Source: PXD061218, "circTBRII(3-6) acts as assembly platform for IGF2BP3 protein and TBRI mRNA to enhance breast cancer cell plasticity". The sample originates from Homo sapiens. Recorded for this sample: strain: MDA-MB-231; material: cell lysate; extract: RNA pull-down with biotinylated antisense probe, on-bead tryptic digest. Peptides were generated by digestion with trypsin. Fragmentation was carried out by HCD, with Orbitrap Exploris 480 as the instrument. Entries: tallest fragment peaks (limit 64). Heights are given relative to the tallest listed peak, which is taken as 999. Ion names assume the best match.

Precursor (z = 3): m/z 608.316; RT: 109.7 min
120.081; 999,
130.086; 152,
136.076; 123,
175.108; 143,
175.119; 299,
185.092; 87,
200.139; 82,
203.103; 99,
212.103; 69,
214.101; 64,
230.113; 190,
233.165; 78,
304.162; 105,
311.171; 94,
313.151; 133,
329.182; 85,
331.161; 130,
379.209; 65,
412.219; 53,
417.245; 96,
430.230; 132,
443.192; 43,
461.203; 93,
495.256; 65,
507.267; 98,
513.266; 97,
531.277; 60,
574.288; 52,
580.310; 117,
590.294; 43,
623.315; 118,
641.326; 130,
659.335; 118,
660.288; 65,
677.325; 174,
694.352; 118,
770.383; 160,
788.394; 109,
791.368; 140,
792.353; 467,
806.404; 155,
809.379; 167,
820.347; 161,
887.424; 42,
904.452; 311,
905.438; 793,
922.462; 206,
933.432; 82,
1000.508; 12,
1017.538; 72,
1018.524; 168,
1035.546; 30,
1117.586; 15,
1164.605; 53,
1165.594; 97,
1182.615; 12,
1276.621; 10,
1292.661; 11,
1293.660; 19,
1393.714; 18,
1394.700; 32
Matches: no reliable match
Measured neutral mass: 1821.926 Da